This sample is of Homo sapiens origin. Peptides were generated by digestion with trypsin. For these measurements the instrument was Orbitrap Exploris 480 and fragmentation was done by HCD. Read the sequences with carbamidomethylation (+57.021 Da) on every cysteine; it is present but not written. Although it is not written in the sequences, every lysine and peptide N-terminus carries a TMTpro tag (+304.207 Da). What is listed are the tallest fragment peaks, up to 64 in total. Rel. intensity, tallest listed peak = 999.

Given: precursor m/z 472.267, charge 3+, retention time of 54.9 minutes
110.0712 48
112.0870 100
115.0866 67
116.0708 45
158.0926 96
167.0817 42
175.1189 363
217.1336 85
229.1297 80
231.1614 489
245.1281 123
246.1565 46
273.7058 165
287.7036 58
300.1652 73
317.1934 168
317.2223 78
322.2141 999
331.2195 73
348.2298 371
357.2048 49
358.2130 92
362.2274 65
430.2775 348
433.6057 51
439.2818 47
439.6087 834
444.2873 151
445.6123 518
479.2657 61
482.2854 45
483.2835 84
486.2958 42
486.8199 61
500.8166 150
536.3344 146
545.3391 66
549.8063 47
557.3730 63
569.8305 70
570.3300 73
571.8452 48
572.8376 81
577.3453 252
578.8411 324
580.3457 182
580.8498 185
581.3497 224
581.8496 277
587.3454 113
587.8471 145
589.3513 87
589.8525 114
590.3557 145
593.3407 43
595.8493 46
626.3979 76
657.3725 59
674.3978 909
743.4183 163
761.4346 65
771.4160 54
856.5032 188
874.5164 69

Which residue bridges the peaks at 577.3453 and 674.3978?
The gap amounts to 97.0525; the matching residue is proline (P) at residue mass 97.0528.

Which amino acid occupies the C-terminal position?
R (arginine).

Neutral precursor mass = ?
1413.779 Da, from (m/z − 1.00728) × 3.

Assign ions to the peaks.
  175.1189 y1
  246.1565 y2
  317.1934 y3
  430.2775 y4
  577.3453 y5
  674.3978 y6
  231.1614 b1++
  287.7036 b2++
  549.8063 b6++
  158.0926 y1-NH3
  229.1297 y2-NH3
  300.1652 y3-NH3
  657.3725 y6-NH3
  743.4183 y7-H3PO4
  856.5032 y8-H3PO4
  557.3730 b2-NH3
  322.2141 b3-H3PO4++
  500.8166 b6-H3PO4++
  536.3344 b7-H3PO4++
  439.6087 parent-H3PO4+++
  217.1336 internal PF-CO
  245.1281 internal PF
  358.2130 internal PFL
  112.0870 immonium R-NH3

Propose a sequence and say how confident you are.
RLS(ph)PFLAAR
Confidence in the match: 0.99

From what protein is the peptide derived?
TBC1 domain family member 24 (TBC1D24, Q9ULP9), residues 478 to 486.

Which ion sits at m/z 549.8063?
At m/z 549.8063: b6++, corresponding to the first 6 residues (RLSPFL), charge 2+.

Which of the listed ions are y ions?
y1, y2, y3, y4, y5 and y6.